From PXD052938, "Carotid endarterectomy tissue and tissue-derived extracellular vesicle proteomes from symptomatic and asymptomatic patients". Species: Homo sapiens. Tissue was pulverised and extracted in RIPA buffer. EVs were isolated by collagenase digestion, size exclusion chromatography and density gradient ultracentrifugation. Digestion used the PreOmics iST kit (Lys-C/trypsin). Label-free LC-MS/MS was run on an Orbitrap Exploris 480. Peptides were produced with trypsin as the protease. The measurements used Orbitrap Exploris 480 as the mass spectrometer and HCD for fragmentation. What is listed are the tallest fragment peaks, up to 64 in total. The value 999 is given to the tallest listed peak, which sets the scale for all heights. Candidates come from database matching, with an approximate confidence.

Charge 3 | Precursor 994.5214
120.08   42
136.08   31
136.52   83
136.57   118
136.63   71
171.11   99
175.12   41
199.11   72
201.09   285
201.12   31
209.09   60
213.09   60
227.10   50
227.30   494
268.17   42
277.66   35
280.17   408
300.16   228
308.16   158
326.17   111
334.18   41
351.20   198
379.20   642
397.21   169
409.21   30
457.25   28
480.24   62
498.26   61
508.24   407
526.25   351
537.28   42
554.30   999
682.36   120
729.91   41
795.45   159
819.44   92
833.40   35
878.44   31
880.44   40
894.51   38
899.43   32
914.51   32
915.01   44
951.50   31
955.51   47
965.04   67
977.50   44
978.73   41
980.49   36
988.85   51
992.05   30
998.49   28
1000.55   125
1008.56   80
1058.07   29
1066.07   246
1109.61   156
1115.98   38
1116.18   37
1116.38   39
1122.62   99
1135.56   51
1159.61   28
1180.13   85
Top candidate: EPVAEPDIMATNGVVHVITNVLQPPANR - 99%
Modified residues: none
Chemical formula: C130H213N37O41S
Error: -0.6 ppm
Intensity explained: 73%
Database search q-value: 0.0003
Protein match: Transforming growth factor-beta-induced protein ig-h3 (TGFBI, Q15582)
Location: 611-638
Taxon: Homo sapiens
Residues the ladder does not order: N12-V15, H16-V17, P25-N27
Peak identities: y5 at 554.30, b4-H2O at 379.20, b5-H2O at 508.24, b5 at 526.25, internal AE at 201.09, y20^2+ at 1066.07, internal VAE at 300.16, b4 at 397.21, y7 at 795.45, b3-H2O at 308.16, y10 at 1109.61, y19^2+ at 1000.55, y6 at 682.36, y2-NH3^2+ at 136.57, b3 at 326.17, internal VA at 171.11, y21^2+ at 1122.62, y22^2+ at 1180.13, y9 at 1008.56, a2 at 199.11, y18^2+ at 965.04, a5 at 498.26, b2-H2O at 209.09, internal PD at 213.09, prec-NH3^3+ at 988.85, b2 at 227.10, y17^2+ M+1 at 915.01, y5-NH3 at 537.28, internal PVA at 268.17, y1 at 175.12, y13^2+ at 729.91, b17^2+ at 880.44, y8 at 894.51, b8-H2O at 833.40, y5^2+ at 277.66, y17^2+ at 914.51, y27^3+ at 951.50, y19-NH3^2+ at 992.05, y4 at 457.25